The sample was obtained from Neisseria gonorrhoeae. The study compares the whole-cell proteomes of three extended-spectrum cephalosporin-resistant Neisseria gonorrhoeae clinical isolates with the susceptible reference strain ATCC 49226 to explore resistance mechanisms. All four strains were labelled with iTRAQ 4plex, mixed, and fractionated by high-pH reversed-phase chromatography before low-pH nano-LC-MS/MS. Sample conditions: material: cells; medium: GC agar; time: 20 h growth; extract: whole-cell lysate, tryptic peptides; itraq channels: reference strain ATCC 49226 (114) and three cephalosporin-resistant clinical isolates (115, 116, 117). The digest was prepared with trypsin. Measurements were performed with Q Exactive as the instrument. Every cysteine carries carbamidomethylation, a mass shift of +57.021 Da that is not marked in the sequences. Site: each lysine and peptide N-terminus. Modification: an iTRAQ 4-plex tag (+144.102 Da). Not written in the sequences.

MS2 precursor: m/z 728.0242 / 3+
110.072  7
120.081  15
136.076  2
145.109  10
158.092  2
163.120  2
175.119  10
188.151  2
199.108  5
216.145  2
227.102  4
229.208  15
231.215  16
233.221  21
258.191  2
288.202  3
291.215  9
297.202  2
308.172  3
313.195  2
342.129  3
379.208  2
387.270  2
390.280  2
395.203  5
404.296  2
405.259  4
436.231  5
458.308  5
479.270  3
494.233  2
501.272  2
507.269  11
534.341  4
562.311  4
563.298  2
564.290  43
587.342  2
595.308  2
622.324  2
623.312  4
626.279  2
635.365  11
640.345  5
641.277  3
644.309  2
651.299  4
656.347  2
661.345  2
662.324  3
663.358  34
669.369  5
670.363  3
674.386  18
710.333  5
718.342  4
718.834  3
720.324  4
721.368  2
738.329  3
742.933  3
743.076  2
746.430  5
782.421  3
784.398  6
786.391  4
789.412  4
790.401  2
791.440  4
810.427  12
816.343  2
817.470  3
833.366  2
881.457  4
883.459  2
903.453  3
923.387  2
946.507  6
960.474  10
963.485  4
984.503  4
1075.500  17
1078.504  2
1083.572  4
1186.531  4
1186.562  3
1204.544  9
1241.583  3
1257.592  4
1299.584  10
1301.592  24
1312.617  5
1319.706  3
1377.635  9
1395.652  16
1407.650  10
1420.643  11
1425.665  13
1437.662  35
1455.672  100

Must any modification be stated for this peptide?
No modification to report.

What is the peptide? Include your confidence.
  YAGAGVFAPEDGNDSEAVLR (99%)

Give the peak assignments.
- 120.081: imm. F
- 136.076: imm. Y
- 145.109: intact tag
- 158.092: y1-NH3
- 175.119: y1
- 288.202: y2
- 308.172: b1
- 342.129: internal-PED
- 379.208: b2
- 387.270: y3
- 436.231: b3
- 458.308: y4
- 479.270: a4
- 507.269: b4
- 564.290: b5
- 635.365: a6
- 651.299: y12^2
- 663.358: b6
- 674.386: y6
- 789.412: y7
- 810.427: b7
- 881.457: b8
- 903.453: y8
- 960.474: y9
- 1075.500: y10
- 1186.531: y11-H2O
- 1204.544: y11
- 1301.592: y12